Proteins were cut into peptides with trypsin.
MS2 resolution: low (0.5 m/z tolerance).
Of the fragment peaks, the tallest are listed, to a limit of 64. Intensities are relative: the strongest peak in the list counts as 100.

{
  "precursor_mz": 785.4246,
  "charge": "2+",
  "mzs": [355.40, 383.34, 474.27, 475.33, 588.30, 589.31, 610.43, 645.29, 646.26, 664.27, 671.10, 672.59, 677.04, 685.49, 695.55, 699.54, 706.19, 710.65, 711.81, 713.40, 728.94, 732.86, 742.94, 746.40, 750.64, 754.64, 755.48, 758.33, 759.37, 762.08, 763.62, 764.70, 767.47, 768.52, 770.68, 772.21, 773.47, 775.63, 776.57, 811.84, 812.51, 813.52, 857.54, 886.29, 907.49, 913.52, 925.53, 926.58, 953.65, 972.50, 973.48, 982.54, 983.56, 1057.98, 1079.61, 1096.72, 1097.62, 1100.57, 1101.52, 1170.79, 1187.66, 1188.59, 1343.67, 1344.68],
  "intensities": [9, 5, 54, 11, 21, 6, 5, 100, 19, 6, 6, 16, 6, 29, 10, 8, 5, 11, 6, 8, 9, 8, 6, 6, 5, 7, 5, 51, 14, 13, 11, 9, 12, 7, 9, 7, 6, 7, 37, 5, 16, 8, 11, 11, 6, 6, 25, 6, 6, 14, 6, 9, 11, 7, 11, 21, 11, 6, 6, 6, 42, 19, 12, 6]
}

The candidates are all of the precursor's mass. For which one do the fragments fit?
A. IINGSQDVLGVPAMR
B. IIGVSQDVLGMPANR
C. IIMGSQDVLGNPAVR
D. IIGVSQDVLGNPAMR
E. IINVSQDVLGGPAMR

Answer: D
Matched b and y fragment ions: 6 for A, 15 for B, 3 for C, 17 for D and 8 for E.

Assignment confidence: almost certain, 99%
Assignments:
- 383.34: b4
- 474.27: y4
- 475.33: y4 M+1
- 588.30: y5
- 589.31: y5 M+1
- 645.29: y6
- 646.26: y6 M+1
- 672.59: y13 2+
- 713.40: b7
- 728.94: y14 2+
- 758.33: y7
- 759.37: y7 M+1
- 776.57: precursor-H2O 2+
- 812.51: b8
- 813.52: b8 M+1
- 857.54: y8
- 907.49: b9-H2O
- 925.53: b9
- 926.58: b9 M+1
- 972.50: y9
- 973.48: y9 M+1
- 982.54: b10
- 1079.61: b11-NH3
- 1096.72: b11
- 1097.62: b11 M+1
- 1100.57: y10
- 1187.66: y11
- 1188.59: y11 M+1
- 1343.67: y13
- 1344.68: y13 M+1